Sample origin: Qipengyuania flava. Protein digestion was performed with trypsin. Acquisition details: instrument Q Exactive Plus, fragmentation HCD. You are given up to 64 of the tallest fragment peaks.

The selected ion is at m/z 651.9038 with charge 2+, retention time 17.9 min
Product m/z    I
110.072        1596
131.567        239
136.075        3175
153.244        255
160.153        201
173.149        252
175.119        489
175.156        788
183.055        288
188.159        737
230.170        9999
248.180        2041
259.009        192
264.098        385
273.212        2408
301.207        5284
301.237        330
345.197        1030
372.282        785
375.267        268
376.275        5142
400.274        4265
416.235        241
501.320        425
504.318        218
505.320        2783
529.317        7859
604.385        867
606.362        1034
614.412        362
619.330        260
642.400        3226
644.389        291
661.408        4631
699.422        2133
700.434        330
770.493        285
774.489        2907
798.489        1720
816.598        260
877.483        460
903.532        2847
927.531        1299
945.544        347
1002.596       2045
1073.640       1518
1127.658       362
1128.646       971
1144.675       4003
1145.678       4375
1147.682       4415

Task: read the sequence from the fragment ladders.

Precursor neutral mass is 1301.793 Da (m/z 651.9038, charge state 2+).

y ladder, starting at 19.018 for water plus a proton, read from the C-terminus:
y1 376.275: +357.257 = K(+229.16)
y2 505.320: +129.045 = E
y3 604.385: +99.065 = V
y4 661.408: +57.023 = G
y5 774.489: +113.081 = L/I
y6 903.532: +129.043 = E
y7 1002.596: +99.064 = V
Whole peptide (MH+) minus the last y ion: 300.20 = A with the terminal +229.16

b series, N-terminal residue first, counted from a proton (1.007):
b1 301.207: +300.200 = A with the terminal +229.16
b2 400.274: +99.067 = V
b3 529.317: +129.043 = E
b4 642.400: +113.083 = L/I
b5 699.422: +57.022 = G
b6 798.489: +99.067 = V
b7 927.531: +129.042 = E
What is left from the last b ion to MH+ less water: 357.26 = K(+229.16)

Assigned peptide (+229.16)-AVEIGVEK(+229.16), theoretical mass 1301.796 Da. These steps cannot tell L from I.

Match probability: 99%
Labelled peaks: 230.170 -> intact tag, 273.212 -> a1+, 301.207 -> b1+, 372.282 -> a2+, 376.275 -> y1+, 400.274 -> b2+, 501.320 -> a3+, 505.320 -> y2+, 529.317 -> b3+, 604.385 -> y3+, 642.400 -> b4+, 661.408 -> y4+, 699.422 -> b5+, 770.493 -> a6+, 774.489 -> y5+, 798.489 -> b6+, 903.532 -> y6+, 927.531 -> b7+, 1002.596 -> y7+